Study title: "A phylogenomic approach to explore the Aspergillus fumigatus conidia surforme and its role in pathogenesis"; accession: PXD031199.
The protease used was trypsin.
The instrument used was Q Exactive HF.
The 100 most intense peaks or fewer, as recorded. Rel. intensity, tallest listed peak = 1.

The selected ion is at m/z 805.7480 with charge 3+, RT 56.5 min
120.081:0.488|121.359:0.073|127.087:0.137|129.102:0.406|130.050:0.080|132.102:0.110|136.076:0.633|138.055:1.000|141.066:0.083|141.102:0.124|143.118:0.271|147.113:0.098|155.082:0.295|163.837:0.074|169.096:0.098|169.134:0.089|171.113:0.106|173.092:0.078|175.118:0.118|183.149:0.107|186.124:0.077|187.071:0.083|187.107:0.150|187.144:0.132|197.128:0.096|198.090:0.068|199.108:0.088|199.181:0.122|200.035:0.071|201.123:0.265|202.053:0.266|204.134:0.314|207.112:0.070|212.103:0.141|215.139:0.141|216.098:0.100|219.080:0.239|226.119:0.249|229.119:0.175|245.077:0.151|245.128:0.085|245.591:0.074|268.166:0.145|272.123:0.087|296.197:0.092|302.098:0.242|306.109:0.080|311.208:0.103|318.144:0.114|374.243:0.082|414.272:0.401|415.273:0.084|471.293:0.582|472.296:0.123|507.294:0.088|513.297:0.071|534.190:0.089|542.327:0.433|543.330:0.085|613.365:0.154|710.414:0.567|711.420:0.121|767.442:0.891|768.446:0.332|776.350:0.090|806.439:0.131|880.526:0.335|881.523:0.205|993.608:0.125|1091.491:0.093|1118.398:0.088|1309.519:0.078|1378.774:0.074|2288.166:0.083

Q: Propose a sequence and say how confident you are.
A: AM[+15.9949]GEEFNDKGVDILLGPAAGPLGK
Conf.: 99%

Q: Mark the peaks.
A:
imm. F 120.08
y1-18 129.10
y1 147.11
b2-64 155.08
y2-18 186.12
y2-17 187.11
y2 204.13
b3-64 212.10
b2 219.08
int GPA 226.12
int LGP 268.17
int GVD 272.12
y4 414.27
y4+i 415.27
y5 471.29
y5+i 472.30
int PAAGPL 507.29
b5 534.19
y6 542.33
y6+i 543.33
y7 613.37
y8 710.41
y8+i 711.42
y9 767.44
y9+i 768.45
y10 880.53
y10+i 881.52
y11 993.61

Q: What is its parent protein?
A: Probable beta-glucosidase A (bglA, Q4WJJ3, Aspergillus fumigatus), residues 138 to 161; the same sequence is also encoded elsewhere (other genes: 4).